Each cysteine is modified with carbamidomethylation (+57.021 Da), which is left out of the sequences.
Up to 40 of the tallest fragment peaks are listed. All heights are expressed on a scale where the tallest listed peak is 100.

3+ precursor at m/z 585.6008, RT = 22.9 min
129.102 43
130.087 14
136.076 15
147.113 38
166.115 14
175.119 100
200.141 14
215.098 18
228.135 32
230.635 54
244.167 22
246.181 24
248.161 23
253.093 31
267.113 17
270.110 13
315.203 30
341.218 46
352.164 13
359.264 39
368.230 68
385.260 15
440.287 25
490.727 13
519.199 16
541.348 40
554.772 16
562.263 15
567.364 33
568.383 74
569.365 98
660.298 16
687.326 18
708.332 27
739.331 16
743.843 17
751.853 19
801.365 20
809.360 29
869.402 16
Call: HDEHIAAYGEGN[Deamidated]ERR
Probability correct: 0.95
Mods: deamidation on N12 | Formula: C72H107N25O27 | Monoisotopic mass: 1753.7768 Da | Error: +2.1 ppm | Matched intensity: 29% | Bonds covered: 9 of 14 | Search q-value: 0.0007
Peaks accounted for: 136.076 [imm Y], 166.115 [y2++], 175.119 [y1], 230.635 [y3++], 253.093 [b2], 352.164 [b6++], 519.199 [b4], 562.263 [y10++], 687.326 [y12++], 751.853 [y13++], 801.365 [y7-NH3], 809.360 [y14++]

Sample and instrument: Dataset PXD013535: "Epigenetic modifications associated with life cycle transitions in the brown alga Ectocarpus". Sample organism: Ectocarpus siliculosus. Sample conditions: strain: Ec32; material: histones from isolated nuclei; extract: acid-extracted histones, SDS-PAGE gel band, protease digest. The enzyme used for digestion was trypsin. Instrument: Q Exactive HF-X, HCD.